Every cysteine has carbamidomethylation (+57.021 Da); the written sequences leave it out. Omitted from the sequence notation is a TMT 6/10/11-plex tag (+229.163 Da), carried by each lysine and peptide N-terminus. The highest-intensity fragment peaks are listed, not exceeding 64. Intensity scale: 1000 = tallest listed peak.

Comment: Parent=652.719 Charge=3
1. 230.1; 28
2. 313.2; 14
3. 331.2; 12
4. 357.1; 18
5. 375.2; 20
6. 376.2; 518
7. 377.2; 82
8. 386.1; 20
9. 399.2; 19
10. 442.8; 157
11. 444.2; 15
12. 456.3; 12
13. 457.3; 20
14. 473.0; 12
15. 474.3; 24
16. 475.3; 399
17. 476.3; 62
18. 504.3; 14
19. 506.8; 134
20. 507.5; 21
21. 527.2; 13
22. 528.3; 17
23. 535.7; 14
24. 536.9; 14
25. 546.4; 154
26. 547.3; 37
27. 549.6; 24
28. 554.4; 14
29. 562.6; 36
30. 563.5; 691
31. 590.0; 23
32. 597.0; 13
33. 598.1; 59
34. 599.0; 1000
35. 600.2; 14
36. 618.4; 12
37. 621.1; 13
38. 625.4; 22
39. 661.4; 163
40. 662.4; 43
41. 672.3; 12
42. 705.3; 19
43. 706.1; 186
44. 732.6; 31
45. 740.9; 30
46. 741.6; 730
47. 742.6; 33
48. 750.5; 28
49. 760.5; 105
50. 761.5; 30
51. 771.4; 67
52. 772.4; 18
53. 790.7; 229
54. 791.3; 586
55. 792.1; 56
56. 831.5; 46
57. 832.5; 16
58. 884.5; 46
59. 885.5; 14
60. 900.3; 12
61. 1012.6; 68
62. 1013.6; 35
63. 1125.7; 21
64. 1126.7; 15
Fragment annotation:
| m/z | ion |
|---|---|
| 376.2 | y1 |
| 475.3 | y2 |
| 546.4 | y3 |
| 661.4 | y4 |
| 760.5 | y5 |
| 831.5 | y6 |
| 771.4 | b5 |
| 884.5 | b6 |
| 442.8 | b6(2+) |
| 1012.6 | b7 |
| 506.8 | b7(2+) |
| 1125.7 | b8 |
| 563.5 | b8(2+) |
| 599.0 | b9(2+) |
| 706.1 | b11(2+) |
| 741.6 | b12(2+) |
| 791.3 | b13(2+) |
| 457.3 | y2-H2O |
| 377.2 | y1 isotope |
| 476.3 | y2 isotope |
| 547.3 | y3 isotope |
| 662.4 | y4 isotope |
| 761.5 | y5 isotope |
| 772.4 | b5 isotope |
| 832.5 | y6 isotope |
| 885.5 | b6 isotope |
| 1013.6 | b7 isotope |
| 1126.7 | b8 isotope |
First choice: TPDEVLQIAVDAVK [99%]
Molecular formula: C82[13C]8H152N18[15N]2O27 | Explained intensity: 85% | Bonds covered: 9 of 13 | Observed mass: 1955.135 Da

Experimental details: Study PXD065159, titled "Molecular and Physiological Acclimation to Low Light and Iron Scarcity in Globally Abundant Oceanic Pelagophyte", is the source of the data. The sample was prepared from Pelagomonas calceolata. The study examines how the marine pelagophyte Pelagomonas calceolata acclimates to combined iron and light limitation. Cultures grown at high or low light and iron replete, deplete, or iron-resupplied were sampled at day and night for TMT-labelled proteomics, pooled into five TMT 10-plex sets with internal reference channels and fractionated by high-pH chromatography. Recorded for this sample: strain: CCMP1756; material: cells; medium: Aquil synthetic seawater; mixed conditions: iron replete, deplete and resupply at high and low light, day and night, plus pooled reference; fraction: 3. Digested with trypsin. Peptides were fragmented with CID and the spectra were recorded on LTQ Orbitrap Velos. Expect fragment mass errors of up to 0.5 m/z.